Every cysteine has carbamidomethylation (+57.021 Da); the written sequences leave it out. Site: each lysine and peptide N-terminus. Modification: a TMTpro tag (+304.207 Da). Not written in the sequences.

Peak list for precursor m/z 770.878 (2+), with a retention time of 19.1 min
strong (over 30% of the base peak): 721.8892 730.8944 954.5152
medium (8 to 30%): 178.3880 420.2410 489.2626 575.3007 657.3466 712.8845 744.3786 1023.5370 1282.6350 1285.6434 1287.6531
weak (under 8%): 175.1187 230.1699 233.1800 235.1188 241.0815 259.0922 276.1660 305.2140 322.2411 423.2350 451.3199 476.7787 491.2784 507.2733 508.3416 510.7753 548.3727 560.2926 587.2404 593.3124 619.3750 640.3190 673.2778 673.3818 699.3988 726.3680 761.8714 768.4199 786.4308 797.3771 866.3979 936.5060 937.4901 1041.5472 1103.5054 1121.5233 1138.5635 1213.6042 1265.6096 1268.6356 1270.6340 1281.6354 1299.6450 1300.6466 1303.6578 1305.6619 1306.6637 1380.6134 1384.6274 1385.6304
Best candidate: DS[Phospho]PISPHFTR (confidence 0.99)
Mods: phosphorylation on S2
Formula: C59[13C]7H103N16[15N]2O22P
Theoretical neutral mass: 1539.7407 Da
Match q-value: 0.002
Protein match: Lipopolysaccharide-responsive and beige-like anchor protein (Lrba, Q9ESE1)
Protein positions: 978-987
Taxon: Mus musculus
Stretches of unproven order: P3-I4
Peak assignments:
- 721.8892: precursor-H3PO4^2+
- 954.5152: y8
- 489.2626: b2-H3PO4
- 420.2410: b1
- 657.3466: y5
- 1023.5370: y9-H3PO4
- 744.3786: y6
- 175.1187: y1
- 305.2140: cleaved tag
- 761.8714: precursor-H2O^2+
- 1121.5233: y9
- 936.5060: y8-H2O
- 866.3979: b5-H2O
- 640.3190: y5-NH3
- 587.2404: b2
- 786.4308: b5-H3PO4
- 510.7753: b7-H3PO4^2+
- 797.3771: b4
- 235.1188: int PH
- 1103.5054: y9-H2O
- 937.4901: y8-NH3
- 560.2926: y4
- 699.3988: b4-H3PO4
- 423.2350: y3
- 726.3680: y6-H2O
- 276.1660: y2

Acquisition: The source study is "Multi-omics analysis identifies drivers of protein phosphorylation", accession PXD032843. The sample was prepared from Mus musculus. Urea lysis, reduction/alkylation, Lys-C/trypsin digestion, TMT16plex (heart, kidney) or TMT11plex (liver) labelling with pooled reference channel, Fe-NTA phosphopeptide enrichment; nanoLC on Orbitrap Eclipse/Lumos, SPS-MS3, FAIMS. Experimental condition: strain: Collaborative Cross strains (mixed in multiplex); material: kidney; treatment: fasted 6 hours; extract: Fe-NTA phosphopeptide enrichment; multiplexed samples: male and female mice of 58 Collaborative Cross strains plus pooled reference. Proteolytic enzyme: trypsin. Precursor fragmentation: HCD.